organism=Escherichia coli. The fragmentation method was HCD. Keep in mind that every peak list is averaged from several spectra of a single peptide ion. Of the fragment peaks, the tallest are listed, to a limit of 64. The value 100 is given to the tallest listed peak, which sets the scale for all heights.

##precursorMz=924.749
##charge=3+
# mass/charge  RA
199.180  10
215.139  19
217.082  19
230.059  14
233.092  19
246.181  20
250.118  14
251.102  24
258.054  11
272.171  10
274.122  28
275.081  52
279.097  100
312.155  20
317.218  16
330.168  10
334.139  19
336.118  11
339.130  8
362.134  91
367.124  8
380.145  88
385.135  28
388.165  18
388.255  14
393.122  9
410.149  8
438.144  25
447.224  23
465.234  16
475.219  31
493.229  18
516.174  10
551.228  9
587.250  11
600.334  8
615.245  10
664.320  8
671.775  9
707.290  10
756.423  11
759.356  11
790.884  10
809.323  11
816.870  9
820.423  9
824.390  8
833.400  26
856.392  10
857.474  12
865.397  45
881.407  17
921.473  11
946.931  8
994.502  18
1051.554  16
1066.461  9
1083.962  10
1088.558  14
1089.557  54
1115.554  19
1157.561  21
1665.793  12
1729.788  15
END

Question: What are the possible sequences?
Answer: YDTIIC(+57.02)NYPN(+0.98)GDMVGHTGVM(+15.99)EAAVK
Confidence: 99%

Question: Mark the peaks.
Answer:
246.181 y2 +VK
317.218 y3 +A
388.255 y4 +A
820.423 y8
921.473 y9 +T
1115.554 y11 +GH
759.356 y15^2
816.870 y16^2 +N(+0.98)
1729.788 y17 +P
865.397 y17^2
946.931 y18^2 +Y
1083.962 y20^2 +C(+57.02)N
279.097 b2 +YD
380.145 b3 +T
493.229 b4 +I
600.334 y6-CH4SO
756.423 y8-CH4SO
857.474 y9-CH4SO
1051.554 y11-CH4SO
1665.793 y17-CH4SO
833.400 y17-CH4SO^2
856.392 y17-H2O^2
362.134 b3-H2O
475.219 b4-H2O
251.102 a2
465.234 a4
215.139 int. TI
217.082 int. DT
274.122 int. IC(+57.02)
275.081 int. C(+57.02)N
312.155 int. DTI-H2O
330.168 int. DTI
385.135 int. PN(+0.98)GD
388.165 int. IC(+57.02)N
438.144 int. C(+57.02)NY
516.174 int. PN(+0.98)GDM
551.228 int. IC(+57.02)NY
615.245 int. PN(+0.98)GDMV

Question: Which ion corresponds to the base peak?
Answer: The peak at m/z 279.097 belongs to b2, i.e. the first 2 residues (YD), charge 1+.